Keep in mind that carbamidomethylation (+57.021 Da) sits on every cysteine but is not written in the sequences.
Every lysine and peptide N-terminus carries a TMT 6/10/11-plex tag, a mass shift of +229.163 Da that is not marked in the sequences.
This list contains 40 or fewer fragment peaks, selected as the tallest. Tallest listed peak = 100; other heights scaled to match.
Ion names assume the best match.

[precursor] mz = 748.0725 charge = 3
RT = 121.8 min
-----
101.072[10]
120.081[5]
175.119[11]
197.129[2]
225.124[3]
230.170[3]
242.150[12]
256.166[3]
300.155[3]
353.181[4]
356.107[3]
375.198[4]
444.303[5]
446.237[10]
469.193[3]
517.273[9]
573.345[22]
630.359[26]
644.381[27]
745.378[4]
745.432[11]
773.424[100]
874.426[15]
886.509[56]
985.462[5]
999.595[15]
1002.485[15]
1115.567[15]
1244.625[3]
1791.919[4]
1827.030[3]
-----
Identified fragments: y1 +R = 175.119 | y3 +AE = 375.198 | y4 +A = 446.237 | y5 +A = 517.273 | y6 +L = 630.359 | y7 +D = 745.378 | y8 +E = 874.426 | y9 +Q = 1002.485 | y10 +L = 1115.567 | b2 +TL = 444.303 | b3 +E = 573.345 | b4 +A = 644.381 | b5 +E = 773.424 | b6 +L = 886.509 | b7 +L = 999.595 | y9-NH3 = 985.462 | a5 = 745.432 | LQ internal = 242.150 | LAA internal = 256.166 | DLA internal = 300.155 | Q immonium = 101.072 | whole tag = 230.170
Peptide call: TLEAELLQLQEDLAAAER [99%]
PTMs: only the fixed ones; Explained intensity: 93%; Backbone bonds with an ion: 15 of 17; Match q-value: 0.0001; Order not shown by the fragments: T1-L2, A16-E17

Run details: This sample is of Danio rerio origin. Experimental condition: material: liver; time: 21 days exposure. For digestion, trypsin was used. Mass spectrometer: Q Exactive.